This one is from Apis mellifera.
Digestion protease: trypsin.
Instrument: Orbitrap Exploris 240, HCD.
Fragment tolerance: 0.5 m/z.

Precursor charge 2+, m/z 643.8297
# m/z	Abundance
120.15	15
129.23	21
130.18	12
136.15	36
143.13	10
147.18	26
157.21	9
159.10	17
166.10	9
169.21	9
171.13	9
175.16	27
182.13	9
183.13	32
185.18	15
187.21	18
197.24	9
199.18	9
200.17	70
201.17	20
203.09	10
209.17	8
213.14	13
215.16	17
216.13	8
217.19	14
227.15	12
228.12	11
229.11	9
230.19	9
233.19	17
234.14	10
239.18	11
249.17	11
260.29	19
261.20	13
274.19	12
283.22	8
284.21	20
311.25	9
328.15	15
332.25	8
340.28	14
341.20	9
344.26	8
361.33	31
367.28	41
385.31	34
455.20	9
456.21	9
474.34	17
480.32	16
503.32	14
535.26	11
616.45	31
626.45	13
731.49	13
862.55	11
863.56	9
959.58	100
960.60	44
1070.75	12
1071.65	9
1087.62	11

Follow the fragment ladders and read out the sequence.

Precursor record: m/z 643.8297 | charge 2+ | neutral mass 1285.645 Da.

With water plus a proton (19.018) as the starting point, the y ladder from the C-terminus reads:
y1 175.16: +156.14 = R
y2 274.19: +99.03 = V
y4 503.32: +229.13 = a gap, perhaps D + N, or K/Q + T
y5 616.45: +113.13 = L/I
y6 731.49: +115.04 = D
y7 862.55: +131.06 = M
y8 959.58: +97.03 = P
y9 1087.62: +128.04 = K/Q
Final y -> MH+: 199.03 = a gap, perhaps A + K/Q

We read the b series from the N-terminus, starting from a proton (1.007):
b2 200.17: +199.16 = a gap, perhaps A + K/Q
b3 328.15: +127.98 = K/Q

Sequence with mass gaps: {199.16}(K/Q)PMDL{229.13}VR. Read L as L or I.

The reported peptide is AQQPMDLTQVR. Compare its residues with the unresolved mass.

Gap 199.16 -> AQ (199.096)
Gap 229.13 -> TQ (229.106)
Total: 1285.645 Da calculated, 1285.645 Da from the precursor.

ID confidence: very high
Fragment annotation:
ion	m/z
y8	959.58
b2	200.17
y8 13C	960.60
y3-NH3	385.31
b2-NH3	183.13
y5	616.45
y1	175.16
y8++	480.32
b3	328.15
y4	503.32
y6	731.49
y2	274.19
y9	1087.62
y7	862.55
b3-NH3	311.25
b2-H2O	182.13
y1-H2O	157.21